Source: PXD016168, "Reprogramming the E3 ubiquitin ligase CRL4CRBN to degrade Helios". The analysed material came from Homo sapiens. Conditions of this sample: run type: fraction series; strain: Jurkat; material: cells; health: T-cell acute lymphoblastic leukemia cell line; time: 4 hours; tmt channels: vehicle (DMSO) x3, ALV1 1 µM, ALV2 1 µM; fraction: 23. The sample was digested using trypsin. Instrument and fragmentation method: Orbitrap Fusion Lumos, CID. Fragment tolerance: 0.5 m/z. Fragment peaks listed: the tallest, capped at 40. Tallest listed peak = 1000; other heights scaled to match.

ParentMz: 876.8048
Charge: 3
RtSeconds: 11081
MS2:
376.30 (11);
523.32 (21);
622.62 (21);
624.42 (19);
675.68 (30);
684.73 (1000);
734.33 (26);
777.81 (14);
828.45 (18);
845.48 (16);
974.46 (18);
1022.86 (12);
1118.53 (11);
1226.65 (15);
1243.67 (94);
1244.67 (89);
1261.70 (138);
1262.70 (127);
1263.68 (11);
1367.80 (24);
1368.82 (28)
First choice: ETIQQSSSLTSVPPTTFSLTFK[+229.1629], probability 0.90
Elemental formula: C115[13C]4H191N26[15N]O39; Monoisotopic mass: 2627.3897 Da; Error: +1.1 ppm; Matched intensity: 91%; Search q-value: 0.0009; Species: Homo sapiens
Assignments: 376.30 y1, 523.32 y2, 624.42 y3, 1367.80 y10, 684.73 y10 2+, 734.33 y11 2+, 974.46 b9, 1261.70 b12, 1243.67 b12-H2O, 622.62 b12-H2O 2+, 1244.67 b12-H2O iso1, 1262.70 b12 iso1